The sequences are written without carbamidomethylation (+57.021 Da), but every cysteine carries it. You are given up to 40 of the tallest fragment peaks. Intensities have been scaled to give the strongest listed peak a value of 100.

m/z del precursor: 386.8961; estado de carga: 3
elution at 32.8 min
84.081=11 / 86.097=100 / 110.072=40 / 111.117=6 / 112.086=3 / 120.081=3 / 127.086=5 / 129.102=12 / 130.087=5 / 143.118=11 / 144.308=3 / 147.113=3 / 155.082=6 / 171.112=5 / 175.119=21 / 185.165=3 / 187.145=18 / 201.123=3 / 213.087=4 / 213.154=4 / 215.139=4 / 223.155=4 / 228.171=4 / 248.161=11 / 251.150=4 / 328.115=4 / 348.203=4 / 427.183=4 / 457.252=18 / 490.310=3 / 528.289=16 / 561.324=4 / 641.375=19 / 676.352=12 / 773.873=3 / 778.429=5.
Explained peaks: 175.12 is y(1), 457.25 is y(4), 528.29 is y(5), 641.38 is y(6), 778.43 is y(7), 171.11 is b(2), 143.12 is a(2), 127.09 is GP-CO internal, 155.08 is GP internal, 223.16 is LH-CO internal, 251.15 is LH internal, 348.20 is PLH internal, 86.10 is imm L/I, 110.07 is imm H, 112.09 is imm R-NH3
Proposed peptide: LGPLHLAPNAR [99%]
Chemical formula: C52H87N17O13
Precursor error: -0.4 ppm
Backbone bonds with an ion: 6 of 10
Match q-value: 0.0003
Measured neutral mass: 1157.666 Da
Order not shown by the fragments: L1-G2, P3-L4, P8-A10

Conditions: The sample originates from Microbacterium sp. Conditions of this sample: strain: HG3. The sample was digested using trypsin. The peptides were measured on Q Exactive HF.